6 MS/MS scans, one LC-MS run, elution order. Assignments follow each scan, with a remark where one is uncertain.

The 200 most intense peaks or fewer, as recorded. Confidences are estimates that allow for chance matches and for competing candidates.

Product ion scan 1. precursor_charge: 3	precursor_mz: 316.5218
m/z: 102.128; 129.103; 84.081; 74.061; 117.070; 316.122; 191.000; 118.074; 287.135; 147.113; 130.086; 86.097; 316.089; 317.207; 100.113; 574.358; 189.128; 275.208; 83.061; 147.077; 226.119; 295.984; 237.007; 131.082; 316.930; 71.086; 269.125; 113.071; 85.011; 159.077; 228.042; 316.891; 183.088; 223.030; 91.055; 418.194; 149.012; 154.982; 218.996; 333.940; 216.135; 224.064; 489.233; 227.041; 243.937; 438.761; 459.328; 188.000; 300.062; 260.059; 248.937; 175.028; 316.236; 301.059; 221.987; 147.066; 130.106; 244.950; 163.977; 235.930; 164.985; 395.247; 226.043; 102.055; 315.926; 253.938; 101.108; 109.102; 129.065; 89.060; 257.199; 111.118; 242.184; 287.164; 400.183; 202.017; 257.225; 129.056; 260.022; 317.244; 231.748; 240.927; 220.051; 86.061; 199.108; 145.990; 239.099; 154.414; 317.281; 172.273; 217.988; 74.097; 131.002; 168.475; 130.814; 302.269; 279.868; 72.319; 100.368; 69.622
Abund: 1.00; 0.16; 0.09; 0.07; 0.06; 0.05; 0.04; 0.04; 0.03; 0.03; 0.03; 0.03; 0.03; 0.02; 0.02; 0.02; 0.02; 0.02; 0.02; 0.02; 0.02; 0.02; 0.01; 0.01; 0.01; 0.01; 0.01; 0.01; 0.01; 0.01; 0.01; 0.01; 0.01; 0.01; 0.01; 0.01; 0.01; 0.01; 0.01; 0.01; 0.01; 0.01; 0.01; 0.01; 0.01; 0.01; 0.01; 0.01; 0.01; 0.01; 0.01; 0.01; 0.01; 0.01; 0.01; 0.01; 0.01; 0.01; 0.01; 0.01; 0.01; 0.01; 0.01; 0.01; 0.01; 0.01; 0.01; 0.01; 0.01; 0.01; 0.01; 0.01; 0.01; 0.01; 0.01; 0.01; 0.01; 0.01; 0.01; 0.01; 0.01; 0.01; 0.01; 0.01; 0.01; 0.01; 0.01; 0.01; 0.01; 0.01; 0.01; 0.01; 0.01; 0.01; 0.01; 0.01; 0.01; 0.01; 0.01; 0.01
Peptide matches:
1. ASSKDAIKK: uncertain, 55%
2. SASKGLEKK: outside chance, 30%
More than one sequence is compatible with the scan.
Peak annotations under the best match: y1-18 at 129.103; imm(K-17) at 84.081; y1(2+) at 74.061; y1 at 147.113; y1-17 at 130.086; imm(L/I) at 86.097; y5 at 574.358; y2 at 275.208; a2 at 131.082; b2 at 159.077; b5 at 489.233; y8(2+) at 438.761; y4 at 459.328; y1-18 iso1 at 130.106; y7(2+) at 395.247; imm(K) at 101.108; y2-18 at 257.199

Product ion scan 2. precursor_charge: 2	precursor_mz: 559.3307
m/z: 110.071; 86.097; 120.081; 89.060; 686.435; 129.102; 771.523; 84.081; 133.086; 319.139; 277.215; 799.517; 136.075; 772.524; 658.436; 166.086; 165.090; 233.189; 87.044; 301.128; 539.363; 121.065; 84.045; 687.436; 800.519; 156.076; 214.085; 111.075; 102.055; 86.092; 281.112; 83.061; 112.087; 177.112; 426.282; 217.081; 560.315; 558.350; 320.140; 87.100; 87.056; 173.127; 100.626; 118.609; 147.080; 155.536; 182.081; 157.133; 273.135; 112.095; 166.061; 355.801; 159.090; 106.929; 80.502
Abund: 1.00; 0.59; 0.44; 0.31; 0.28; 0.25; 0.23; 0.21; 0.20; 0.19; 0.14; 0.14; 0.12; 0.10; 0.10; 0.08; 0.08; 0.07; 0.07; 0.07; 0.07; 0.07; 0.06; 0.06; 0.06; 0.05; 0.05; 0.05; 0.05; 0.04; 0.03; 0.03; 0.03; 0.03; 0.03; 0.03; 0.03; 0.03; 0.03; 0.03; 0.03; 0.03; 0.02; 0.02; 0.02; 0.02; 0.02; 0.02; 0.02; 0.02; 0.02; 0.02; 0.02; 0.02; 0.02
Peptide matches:
1. RVVAIFIHY: secure, 98%
Peak annotations: imm(H) at 110.071; imm(L/I) at 86.097; imm(F) at 120.081; b6 at 686.435; a7 at 771.523; y2 at 319.139; b7 at 799.517; imm(Y) at 136.075; a7 iso1 at 772.524; a6 at 658.436; y2-18 at 301.128; b5 at 539.363; b6 iso1 at 687.436; b7 iso1 at 800.519; imm(H) iso1 at 111.075; imm(R-17) at 112.087; b4 at 426.282; y2 iso1 at 320.140; imm(L/I) iso1 at 87.100; y1 at 182.081

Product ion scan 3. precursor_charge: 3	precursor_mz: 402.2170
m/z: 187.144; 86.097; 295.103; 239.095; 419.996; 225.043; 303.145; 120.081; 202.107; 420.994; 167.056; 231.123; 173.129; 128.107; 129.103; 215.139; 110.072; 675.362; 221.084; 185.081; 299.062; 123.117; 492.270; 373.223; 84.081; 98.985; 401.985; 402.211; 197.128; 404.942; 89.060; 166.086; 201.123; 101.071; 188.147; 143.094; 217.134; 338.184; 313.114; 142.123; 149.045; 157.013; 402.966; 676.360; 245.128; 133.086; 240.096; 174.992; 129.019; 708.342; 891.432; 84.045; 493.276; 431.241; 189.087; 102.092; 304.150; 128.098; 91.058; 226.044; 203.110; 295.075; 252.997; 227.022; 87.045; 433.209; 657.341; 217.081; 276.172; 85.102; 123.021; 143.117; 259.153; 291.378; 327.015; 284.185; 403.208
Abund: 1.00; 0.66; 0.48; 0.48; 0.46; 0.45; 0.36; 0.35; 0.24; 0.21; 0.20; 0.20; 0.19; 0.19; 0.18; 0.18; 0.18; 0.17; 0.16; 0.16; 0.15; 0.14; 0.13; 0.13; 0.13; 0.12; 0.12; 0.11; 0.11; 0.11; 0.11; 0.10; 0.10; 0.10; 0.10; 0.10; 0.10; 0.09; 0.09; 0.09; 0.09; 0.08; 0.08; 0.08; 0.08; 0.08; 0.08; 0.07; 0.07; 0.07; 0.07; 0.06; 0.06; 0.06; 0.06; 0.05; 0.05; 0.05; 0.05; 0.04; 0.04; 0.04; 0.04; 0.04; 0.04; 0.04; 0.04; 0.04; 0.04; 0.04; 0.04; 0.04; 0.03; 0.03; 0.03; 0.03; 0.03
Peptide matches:
1. VTITDPFKHF: secure, 99%
Peak annotations: imm(L/I) at 86.097; y2 at 303.145; imm(F) at 120.081; a2 at 173.129; imm(H) at 110.072; y5 at 675.362; internal-PFK at 373.223; imm(K-17) at 84.081; y1 at 166.086; b2 at 201.123; y5(2+) at 338.184; y5 iso1 at 676.360; y7 at 891.432; y3 at 431.241; y2 iso1 at 304.150

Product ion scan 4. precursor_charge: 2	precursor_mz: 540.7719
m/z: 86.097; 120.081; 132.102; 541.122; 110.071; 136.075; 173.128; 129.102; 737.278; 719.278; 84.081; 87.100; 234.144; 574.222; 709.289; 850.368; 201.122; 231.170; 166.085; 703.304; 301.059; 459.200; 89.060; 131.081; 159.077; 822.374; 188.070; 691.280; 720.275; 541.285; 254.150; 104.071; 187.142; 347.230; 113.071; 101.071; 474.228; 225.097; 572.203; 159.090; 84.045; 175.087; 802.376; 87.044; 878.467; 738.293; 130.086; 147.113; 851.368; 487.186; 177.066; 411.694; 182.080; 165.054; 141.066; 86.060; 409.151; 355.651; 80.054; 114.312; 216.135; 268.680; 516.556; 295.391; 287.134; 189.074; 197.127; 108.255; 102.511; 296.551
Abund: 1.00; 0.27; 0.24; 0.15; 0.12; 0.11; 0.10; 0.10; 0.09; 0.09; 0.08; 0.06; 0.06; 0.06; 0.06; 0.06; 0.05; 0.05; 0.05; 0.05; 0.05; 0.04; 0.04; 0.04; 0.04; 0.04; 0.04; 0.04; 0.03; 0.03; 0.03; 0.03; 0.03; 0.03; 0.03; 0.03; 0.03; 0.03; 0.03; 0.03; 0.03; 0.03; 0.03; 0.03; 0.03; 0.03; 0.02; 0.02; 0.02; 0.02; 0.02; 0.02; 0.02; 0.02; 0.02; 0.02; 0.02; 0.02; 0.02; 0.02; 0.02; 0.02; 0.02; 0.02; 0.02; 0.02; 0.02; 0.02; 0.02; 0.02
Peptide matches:
1. FSDHSYLVL: secure, 99%
Peak annotations: imm(L/I) at 86.097; imm(F) at 120.081; y1 at 132.102; imm(H) at 110.071; imm(Y) at 136.075; b6 at 737.278; b6-18 at 719.278; imm(L/I) iso1 at 87.100; b5 at 574.222; a6 at 709.289; b7 at 850.368; y2 at 231.170; a7 at 822.374; b6-18 iso1 at 720.275; internal-HS at 225.097; b7 iso1 at 851.368; b4 at 487.186

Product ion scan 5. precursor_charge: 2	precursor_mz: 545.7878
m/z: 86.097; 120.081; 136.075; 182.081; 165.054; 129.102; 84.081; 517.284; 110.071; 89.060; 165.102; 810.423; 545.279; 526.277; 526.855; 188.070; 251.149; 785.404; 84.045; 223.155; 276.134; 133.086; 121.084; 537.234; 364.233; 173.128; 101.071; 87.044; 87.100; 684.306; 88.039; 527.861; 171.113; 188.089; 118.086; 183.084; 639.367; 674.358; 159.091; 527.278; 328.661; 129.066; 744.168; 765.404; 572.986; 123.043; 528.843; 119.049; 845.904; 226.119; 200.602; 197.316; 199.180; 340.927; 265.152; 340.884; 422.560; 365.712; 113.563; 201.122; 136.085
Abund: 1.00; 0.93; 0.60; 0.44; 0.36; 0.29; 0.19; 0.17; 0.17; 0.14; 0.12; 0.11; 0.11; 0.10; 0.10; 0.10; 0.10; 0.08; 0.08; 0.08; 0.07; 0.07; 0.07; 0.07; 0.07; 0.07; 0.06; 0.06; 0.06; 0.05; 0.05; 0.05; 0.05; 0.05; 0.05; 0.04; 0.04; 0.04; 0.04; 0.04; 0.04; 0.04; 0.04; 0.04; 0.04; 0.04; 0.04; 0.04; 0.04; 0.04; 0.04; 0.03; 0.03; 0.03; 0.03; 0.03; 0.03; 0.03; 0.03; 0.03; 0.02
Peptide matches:
1. FQLHIGNVY: secure, 98%
Peak annotations: imm(L/I) at 86.097; imm(F) at 120.081; imm(Y) at 136.075; y1 at 182.081; imm(H) at 110.071; b7 at 810.423; b4 at 526.277; internal-LH at 251.149; imm(Q-17) at 84.045; internal-LH-28 at 223.155; b2 at 276.134; imm(F) iso1 at 121.084; internal-LHI at 364.233; imm(Q) at 101.071; imm(L/I) iso1 at 87.100; internal-IG at 171.113; y1 iso1 at 183.084; b5 at 639.367; b4 iso1 at 527.278

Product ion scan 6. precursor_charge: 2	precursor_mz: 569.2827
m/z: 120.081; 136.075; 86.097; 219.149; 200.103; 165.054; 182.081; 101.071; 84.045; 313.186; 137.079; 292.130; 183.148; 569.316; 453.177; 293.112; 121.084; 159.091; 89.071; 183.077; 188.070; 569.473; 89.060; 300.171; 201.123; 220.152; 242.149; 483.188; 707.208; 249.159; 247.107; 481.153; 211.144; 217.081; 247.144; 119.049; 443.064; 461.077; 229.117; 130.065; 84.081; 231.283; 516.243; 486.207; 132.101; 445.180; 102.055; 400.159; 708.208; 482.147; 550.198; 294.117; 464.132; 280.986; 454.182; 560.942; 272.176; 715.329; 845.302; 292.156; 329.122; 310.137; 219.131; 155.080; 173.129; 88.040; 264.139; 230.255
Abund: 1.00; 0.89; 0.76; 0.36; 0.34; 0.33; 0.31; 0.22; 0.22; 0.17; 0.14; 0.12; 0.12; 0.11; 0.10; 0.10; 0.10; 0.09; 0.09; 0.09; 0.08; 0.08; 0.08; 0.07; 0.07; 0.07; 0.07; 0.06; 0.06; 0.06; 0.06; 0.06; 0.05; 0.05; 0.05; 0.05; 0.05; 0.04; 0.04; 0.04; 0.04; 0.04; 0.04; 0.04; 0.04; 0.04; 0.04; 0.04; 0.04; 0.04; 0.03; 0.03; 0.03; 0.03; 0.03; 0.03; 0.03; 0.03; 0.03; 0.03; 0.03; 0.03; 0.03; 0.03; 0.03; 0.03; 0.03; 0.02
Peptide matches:
1. AQLWTDLQY: secure, 99%
Peak annotations: imm(Y) at 136.075; imm(L/I) at 86.097; b2 at 200.103; y1 at 182.081; imm(Q) at 101.071; imm(Q-17) at 84.045; b3 at 313.186; imm(Y) iso1 at 137.079; y2-18 at 292.130; y2-17 at 293.112; imm(W) at 159.091; b2-17 at 183.077; internal-LWTD at 516.243; y2-17 iso1 at 294.117; y2 at 310.137; imm(D) at 88.040

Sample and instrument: Sample origin: Homo sapiens. Tissue pulverised and lysed; HLA class I complexes immunopurified with W6/32 antibody on Protein G; peptides eluted in 10% acetic acid; offline RP-HPLC into 11 pooled fractions; nano LC-MS/MS on Q Exactive, label-free. Recorded for this sample: material: kidney tumour tissue; clinical group: renal cell carcinoma; extract: HLA class I immunopeptides (W6/32 immunoprecipitation); fraction: 6. Data were acquired on peptides that had not been treated with a protease. Measured on Q Exactive HF.